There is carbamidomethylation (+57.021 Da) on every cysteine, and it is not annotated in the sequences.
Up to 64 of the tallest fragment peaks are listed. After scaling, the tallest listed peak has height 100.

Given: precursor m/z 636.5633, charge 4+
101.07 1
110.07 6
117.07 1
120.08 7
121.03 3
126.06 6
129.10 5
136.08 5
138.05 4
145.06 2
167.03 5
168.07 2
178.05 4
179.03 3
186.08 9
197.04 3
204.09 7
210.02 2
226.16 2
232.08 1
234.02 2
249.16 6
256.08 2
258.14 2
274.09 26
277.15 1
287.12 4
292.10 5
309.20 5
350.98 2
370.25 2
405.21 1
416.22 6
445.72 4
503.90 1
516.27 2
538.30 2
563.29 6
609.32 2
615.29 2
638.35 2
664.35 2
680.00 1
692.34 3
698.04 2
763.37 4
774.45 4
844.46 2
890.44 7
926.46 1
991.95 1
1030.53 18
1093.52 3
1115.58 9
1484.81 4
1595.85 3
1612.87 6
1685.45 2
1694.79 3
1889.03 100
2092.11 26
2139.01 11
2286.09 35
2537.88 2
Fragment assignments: 416.22: y4+ | 563.29: y5+ | 692.34: y6+ | 763.37: y7+ | 1030.53: y10+ | 1694.79: y16+ | 680.00: y19+++ | 2139.01: y20+ | 2286.09: y21+ | 145.06: b2+ | 258.14: b3+ | 405.21: b4+ | 926.46: b18++ | 117.07: a2+ | 110.07: imm(H) | 120.08: imm(F)
Putative IDs:
1) SGIFTNTKESSSHHPGIAEFPSRG 90%
PTMs: none; Calculated monoisotopic mass: 2542.2201 Da; Intensity explained: 26%; Cleavages seen: 10 of 23

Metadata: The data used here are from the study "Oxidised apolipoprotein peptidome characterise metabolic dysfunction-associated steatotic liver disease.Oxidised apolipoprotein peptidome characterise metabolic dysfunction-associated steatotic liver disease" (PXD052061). The sample was taken from Homo sapiens. Sample details: material: serum. Data were acquired on peptides that had not been treated with a protease. Measured on Q Exactive.